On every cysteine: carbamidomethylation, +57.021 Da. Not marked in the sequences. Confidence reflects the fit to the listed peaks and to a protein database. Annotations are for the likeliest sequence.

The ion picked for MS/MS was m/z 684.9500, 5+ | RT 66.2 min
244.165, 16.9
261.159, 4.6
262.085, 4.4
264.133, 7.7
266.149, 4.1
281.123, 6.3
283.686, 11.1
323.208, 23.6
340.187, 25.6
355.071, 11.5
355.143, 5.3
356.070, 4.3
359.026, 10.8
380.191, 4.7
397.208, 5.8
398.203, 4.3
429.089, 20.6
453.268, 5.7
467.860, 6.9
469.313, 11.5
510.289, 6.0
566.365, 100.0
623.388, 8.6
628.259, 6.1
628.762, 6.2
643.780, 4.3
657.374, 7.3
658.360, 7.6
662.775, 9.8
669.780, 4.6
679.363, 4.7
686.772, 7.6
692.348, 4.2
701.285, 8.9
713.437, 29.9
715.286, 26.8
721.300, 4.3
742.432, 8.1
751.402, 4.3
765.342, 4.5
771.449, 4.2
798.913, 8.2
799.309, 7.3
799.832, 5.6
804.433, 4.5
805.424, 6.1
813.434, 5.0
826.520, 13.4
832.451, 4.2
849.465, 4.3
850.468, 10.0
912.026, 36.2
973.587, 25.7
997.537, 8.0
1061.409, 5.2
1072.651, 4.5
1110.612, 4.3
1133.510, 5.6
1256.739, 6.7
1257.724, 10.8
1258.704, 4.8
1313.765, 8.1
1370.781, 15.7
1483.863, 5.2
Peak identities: 244.165 y2 +PK | 469.313 y4 +PK | 566.365 y5 +P | 283.686 y5^2 | 713.437 y6 +F | 826.520 y7 +L | 973.587 y8 +F | 1072.651 y9 +V | 1256.739 y11 +PS | 1313.765 y12 +G | 1483.863 y14 +VA | 742.432 y14^2 | 266.149 int. PAP | 323.208 int. PPK | 355.143 int. CPP
Rank 1: VERKCCVECPPCPAPPVAGPSVFLFPPKPK (confidence 0.90)
Elemental formula: C154H242N40O40S4
Explained intensity: 41%
Source protein: Immunoglobulin heavy constant gamma 2 (IGHG2, P01859)
Organism: Homo sapiens
Observed mass: 3419.714 Da
Stretches of unproven order: V1-P16, V17-A18, P20-S21, P27-K28, P29-K30

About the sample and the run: Species sampled: Homo sapiens. The sample: material: serum antibodies; extract: desmoglein affinity column unbound fraction; method: LC-MS/MS, Q Exactive Plus. The peptide ions were fragmented by HCD.